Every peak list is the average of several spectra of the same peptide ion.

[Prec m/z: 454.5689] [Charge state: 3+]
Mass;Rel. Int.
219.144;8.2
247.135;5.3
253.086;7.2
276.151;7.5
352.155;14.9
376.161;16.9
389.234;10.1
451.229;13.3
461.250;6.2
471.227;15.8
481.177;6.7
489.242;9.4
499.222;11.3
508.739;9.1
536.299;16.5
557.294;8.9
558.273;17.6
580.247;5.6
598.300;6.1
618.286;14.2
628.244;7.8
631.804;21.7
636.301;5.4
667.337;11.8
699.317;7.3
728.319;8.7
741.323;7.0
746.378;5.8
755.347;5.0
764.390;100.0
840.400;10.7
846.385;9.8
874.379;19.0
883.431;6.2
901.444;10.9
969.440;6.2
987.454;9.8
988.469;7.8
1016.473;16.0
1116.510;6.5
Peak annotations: 219.14 (a2) | 247.14 (internal-FV) | 253.09 (internal-DH) | 276.15 (y2) | 352.16 (internal-VDH) | 376.16 (internal-PMF) | 389.23 (y3) | 451.23 (y7²⁺) | 481.18 (internal-DHPM) | 489.24 (internal-PMFL) | 499.22 (internal-FVDH) | 508.74 (y8²⁺) | 536.30 (y4) | 558.27 (y9²⁺) | 618.29 (internal-PMFLE) | 631.80 (y10²⁺) | 667.34 (y5) | 746.38 (y6-H2O) | 764.39 (y6) | 883.43 (y7-H2O) | 901.44 (y7) | 1016.47 (y8)
Ranked matches:
#1 VFVDHPMFLEK (confidence 0.99)
Molecular formula: C65H96N14O16S
Calculated monoisotopic mass: 1360.6849 Da
Intensity explained: 69%
Cleavages seen: 9 of 10
Order taken from the database: E10-K11

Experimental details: Species: Zea mays. Acquired with CID fragmentation.